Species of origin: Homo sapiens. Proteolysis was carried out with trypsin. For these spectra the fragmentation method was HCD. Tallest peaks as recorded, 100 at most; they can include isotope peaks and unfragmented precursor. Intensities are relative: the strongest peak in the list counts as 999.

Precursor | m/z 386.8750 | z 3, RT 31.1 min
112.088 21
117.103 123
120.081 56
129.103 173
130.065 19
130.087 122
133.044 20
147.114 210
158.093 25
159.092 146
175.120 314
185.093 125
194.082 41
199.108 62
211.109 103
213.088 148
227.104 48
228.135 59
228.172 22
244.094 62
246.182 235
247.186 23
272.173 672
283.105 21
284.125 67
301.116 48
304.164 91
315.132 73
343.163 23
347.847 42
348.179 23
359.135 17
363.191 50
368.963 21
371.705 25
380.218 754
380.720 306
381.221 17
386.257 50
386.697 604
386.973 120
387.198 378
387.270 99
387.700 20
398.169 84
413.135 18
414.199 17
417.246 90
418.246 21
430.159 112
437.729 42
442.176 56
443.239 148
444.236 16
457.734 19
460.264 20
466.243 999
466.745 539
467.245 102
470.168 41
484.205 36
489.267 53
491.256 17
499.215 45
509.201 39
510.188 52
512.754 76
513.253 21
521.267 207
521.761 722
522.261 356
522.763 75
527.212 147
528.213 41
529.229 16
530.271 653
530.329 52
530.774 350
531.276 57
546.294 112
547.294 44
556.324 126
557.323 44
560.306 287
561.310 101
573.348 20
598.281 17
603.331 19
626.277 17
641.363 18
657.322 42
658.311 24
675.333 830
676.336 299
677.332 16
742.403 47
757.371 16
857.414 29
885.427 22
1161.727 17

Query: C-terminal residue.
Arginine, R.

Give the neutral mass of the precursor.
1157.603 Da, i.e. (m/z − 1.00728) × 3.

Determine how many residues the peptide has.
The peptide is 9 residues long.

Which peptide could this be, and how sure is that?
VQGDWIRER (prob. 99%)

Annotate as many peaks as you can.
112.088 -> R-NH3 immonium, 158.093 -> y1-NH3, 159.092 -> W immonium, 175.120 -> y1, 211.109 -> b2-NH3, 228.135 -> b2, 301.116 -> internal-QGD, 304.164 -> y2, 359.135 -> internal-GDW, 371.705 -> y5-NH3 2+, 380.218 -> y5 2+, 380.720 -> y5 2+ isotope, 381.221 -> y5 2+ 2nd isotope, 437.729 -> y6 2+, 443.239 -> y3-NH3, 457.734 -> y7-NH3 2+, 460.264 -> y3, 466.243 -> y7 2+, 466.745 -> y7 2+ isotope, 467.245 -> y7 2+ 2nd isotope, 521.267 -> y8-H2O 2+, 521.761 -> y8-NH3 2+, 522.261 -> y8-NH3 2+ isotope, 522.763 -> y8-NH3 2+ 2nd isotope, 530.271 -> y8 2+, 530.774 -> y8 2+ isotope, 531.276 -> y8 2+ 2nd isotope, 556.324 -> y4-NH3, 557.323 -> y4-NH3 isotope, 573.348 -> y4, 742.403 -> y5-NH3